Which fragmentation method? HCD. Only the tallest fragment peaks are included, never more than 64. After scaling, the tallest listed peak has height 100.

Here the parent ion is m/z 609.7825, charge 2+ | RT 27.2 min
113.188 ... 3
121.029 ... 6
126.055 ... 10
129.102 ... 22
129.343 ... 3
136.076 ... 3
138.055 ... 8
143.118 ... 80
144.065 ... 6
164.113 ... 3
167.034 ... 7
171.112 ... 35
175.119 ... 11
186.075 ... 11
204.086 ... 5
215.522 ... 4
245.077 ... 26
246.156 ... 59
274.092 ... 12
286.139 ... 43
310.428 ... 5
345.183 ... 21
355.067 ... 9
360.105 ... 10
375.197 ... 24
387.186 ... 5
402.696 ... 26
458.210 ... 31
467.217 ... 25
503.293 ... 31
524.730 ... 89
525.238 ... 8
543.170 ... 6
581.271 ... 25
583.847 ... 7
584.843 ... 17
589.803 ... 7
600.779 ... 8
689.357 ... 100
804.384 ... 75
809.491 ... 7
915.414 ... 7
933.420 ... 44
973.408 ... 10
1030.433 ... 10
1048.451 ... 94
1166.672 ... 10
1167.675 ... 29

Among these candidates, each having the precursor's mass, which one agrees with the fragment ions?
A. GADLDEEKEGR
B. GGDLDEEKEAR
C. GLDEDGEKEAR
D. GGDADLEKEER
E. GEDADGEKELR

Best fit: C
Count of matched b and y ions: 2 for A, 6 for B, 16 for C, 4 for D and 2 for E.

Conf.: 99%
Assigned peaks: y1 +R = 175.119, y2 +A = 246.156, y3 +E = 375.197, y4 +K = 503.293, y6 +GE = 689.357, y6 2+ = 345.183, y7 +D = 804.384, y7 2+ = 402.696, y8 +E = 933.420, y8 2+ = 467.217, y9 +D = 1048.451, y9 2+ = 524.730, y10 2+ +L = 581.271, b2 +GL = 171.112, b3 +D = 286.139, b9 = 973.408, y8-H2O = 915.414, y8-H2O 2+ = 458.210, y9-H2O = 1030.433, a2 = 143.118, prec-H2O 2+ = 600.779, internal-DE = 245.077, internal-DED = 360.105, internal-EKE = 387.186